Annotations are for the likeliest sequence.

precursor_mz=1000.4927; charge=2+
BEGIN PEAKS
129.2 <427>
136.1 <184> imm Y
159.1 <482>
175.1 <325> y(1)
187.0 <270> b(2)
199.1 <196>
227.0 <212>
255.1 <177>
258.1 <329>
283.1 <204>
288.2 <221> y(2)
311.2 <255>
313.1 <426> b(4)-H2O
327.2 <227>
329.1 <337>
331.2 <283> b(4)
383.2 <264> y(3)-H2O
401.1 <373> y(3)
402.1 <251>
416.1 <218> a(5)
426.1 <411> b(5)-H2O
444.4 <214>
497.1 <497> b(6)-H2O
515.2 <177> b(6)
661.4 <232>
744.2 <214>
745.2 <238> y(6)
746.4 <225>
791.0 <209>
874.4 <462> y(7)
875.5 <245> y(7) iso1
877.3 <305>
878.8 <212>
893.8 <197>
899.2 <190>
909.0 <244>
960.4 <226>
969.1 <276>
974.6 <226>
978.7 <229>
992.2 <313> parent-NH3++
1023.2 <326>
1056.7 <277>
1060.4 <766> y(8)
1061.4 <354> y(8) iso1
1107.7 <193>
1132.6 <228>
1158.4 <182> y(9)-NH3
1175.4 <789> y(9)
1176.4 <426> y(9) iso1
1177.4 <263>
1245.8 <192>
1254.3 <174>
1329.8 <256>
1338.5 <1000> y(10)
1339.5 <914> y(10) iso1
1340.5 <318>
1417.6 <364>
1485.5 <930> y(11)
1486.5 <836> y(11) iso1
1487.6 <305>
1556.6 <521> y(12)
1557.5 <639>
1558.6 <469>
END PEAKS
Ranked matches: {"SVSGLAFYDWENTELIR": "99%"}
Modified residues: none
Molecular formula: C91H134N22O29
Theoretical neutral mass: 1998.9687 Da
Error: +1.1 ppm
Bond coverage: 12 of 16
Observed mass: 1998.971 Da

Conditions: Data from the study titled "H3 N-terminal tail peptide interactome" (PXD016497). Species: Xenopus laevis. Sample conditions: material: egg extract; extract: biotinylated H3.3 N-terminal tail peptide pull-down, streptavidin beads. Proteolysis: trypsin. The peptide ions were fragmented by HCD; the mass spectrometer was Orbitrap Fusion. Fragments were measured at unit resolution, so match them within 0.5 m/z.